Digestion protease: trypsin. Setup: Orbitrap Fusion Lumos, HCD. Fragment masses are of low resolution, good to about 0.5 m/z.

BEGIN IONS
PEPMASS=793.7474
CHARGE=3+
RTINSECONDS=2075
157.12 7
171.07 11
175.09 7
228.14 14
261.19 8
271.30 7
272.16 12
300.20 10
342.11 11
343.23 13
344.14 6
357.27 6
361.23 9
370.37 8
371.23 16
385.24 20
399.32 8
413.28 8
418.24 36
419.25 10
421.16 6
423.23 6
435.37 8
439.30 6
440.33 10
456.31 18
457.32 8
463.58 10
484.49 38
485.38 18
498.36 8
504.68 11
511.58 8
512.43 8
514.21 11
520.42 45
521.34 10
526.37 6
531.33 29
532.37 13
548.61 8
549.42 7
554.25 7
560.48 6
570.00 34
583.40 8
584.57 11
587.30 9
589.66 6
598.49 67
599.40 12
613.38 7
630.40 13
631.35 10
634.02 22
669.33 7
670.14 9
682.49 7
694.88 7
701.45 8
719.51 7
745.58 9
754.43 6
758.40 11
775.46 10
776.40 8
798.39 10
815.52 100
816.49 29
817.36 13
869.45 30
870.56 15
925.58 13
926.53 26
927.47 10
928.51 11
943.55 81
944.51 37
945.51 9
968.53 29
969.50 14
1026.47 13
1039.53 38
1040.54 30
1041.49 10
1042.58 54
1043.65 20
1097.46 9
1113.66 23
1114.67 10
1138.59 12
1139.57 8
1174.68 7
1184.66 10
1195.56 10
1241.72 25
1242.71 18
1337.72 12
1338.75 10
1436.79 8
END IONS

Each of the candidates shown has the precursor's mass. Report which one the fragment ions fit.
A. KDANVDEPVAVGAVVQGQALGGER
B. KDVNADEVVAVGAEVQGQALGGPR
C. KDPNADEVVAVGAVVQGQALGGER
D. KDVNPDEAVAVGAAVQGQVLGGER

D fits best. Matches (b and y ions) = 19 for A, 15 for B, 23 for C and 32 for D.

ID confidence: very strong
Annotation: 175.09 y_1 +R, 361.23 y_3 +GE, 418.24 y_4 +G, 531.33 y_5 +L, 630.40 y_6 +V, 758.40 y_7 +Q, 815.52 y_8 +G, 943.55 y_9 +Q, 1042.58 y_10 +V, 1113.66 y_11 +A, 1184.66 y_12 +A, 1241.72 y_13 +G, 343.23 b_3 +KDV, 554.25 b_5 +NP, 669.33 b_6 +D, 798.39 b_7 +E, 869.45 b_8 +A, 435.37 b_8²⁺, 968.53 b_9 +V, 1039.53 b_10 +A, 520.42 b_10²⁺, 1138.59 b_11 +V, 570.00 b_11²⁺, 1195.56 b_12 +G, 598.49 b_12²⁺, 634.02 b_13²⁺ +A, 1337.72 b_14 +A, 1436.79 b_15 +V, 157.12 y_1-H2O, 613.38 y_6-NH3, 926.53 y_9-NH3, 439.30 b_4-H2O, 526.37 a_5, 419.25 y_4 13C, 532.37 y_5 13C, 816.49 y_8 13C, 870.56 b_8 13C, 927.47 y_9-NH3 13C, 944.51 y_9 13C, 969.50 b_9 13C, 1040.54 b_10 13C, 1043.65 y_10 13C, 1114.67 y_11 13C, 1139.57 b_11 13C, 1242.71 y_13 13C, 1338.75 b_14 13C